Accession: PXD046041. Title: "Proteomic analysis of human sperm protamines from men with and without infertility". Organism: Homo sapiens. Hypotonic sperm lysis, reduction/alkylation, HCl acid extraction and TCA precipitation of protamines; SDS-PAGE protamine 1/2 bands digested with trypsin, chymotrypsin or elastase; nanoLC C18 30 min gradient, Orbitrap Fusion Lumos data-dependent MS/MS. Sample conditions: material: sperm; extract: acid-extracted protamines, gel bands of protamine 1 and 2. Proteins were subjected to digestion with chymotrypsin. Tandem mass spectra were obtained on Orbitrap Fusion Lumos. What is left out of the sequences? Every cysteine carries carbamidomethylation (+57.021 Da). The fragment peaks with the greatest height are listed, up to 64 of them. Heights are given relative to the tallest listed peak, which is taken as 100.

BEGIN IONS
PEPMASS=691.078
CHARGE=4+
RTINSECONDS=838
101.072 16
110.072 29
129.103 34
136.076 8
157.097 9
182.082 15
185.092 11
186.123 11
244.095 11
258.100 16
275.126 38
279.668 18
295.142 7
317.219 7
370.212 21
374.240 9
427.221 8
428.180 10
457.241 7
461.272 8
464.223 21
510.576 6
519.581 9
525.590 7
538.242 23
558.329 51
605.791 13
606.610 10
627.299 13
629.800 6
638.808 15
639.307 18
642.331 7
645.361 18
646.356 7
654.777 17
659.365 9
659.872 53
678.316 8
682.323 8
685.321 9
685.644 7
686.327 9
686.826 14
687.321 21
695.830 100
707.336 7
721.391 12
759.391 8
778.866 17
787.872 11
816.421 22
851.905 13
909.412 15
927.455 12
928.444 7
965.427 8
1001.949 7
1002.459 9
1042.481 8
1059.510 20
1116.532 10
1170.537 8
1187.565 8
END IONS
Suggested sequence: HHKGGQAHHGTQNPSQDQGNSPSGKGL (confident, 99%)
Modified residues: none; Intensity explained: 66%; Cleavages seen: 13 of 26; Organism: Homo sapiens; Termini: one end was not made by the enzyme; Residues whose order the peaks leave open: K3-Q12, P14-S15, K25-L27
Peak labels: imm(Q) at 101.072, imm(H) at 110.072, internal PS-CO at 157.097, internal PS at 185.092, internal KG at 186.123, internal QD at 244.095, b2+ at 275.126, y6++ at 279.668, y3+ at 317.219, internal PSGK at 370.212, y4+ at 374.240, internal PSQD at 428.180, y5+ at 461.272, b13+++ at 464.223, b15+++ at 525.590, y6+ at 558.329, b17+++ at 606.610, b12-H2O++ at 629.800, b12++ at 638.808, b12++ M+1 at 639.307, y7+ at 645.361, y14++ at 686.327, precursor-NH3++++ at 686.826, b13-NH3++ at 687.321, b13++ at 695.830, y8+ at 759.391, b15-H2O++ at 778.866, b15++ at 787.872, y9+ at 816.421, b16++ at 851.905, b17++ at 909.412, y10-NH3+ at 927.455, b19++ at 1001.949, b19++ M+1 at 1002.459, y11-NH3+ at 1042.481, y11+ at 1059.510, y12-NH3+ at 1170.537, y12+ at 1187.565